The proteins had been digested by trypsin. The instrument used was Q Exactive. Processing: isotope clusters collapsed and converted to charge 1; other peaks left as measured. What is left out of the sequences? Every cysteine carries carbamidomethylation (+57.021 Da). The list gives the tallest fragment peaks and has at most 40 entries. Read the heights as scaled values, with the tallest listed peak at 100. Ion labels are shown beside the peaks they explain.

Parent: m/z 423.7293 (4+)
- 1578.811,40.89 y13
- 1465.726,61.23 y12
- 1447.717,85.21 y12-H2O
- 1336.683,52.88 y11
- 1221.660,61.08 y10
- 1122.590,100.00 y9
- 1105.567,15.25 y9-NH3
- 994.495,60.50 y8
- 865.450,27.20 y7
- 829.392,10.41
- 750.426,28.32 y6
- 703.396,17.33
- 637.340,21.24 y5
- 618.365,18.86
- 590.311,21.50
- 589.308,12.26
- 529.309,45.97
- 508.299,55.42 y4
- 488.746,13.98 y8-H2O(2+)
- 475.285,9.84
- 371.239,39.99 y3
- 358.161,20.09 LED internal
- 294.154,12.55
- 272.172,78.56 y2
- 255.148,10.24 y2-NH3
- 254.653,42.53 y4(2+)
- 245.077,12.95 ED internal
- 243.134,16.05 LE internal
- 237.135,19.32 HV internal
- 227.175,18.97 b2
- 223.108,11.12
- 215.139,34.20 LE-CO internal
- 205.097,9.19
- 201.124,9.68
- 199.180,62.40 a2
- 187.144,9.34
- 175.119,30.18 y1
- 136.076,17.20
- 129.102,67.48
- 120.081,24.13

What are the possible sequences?
LLEDVKEDLEHVPR
Confidence in the match: 99%
Other possibilities: none

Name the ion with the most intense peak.
m/z 1122.590 is identified as y9, representing the last 9 residues (KEDLEHVPR), charge 1+.

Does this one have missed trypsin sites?
Count: 1. Location: after K6.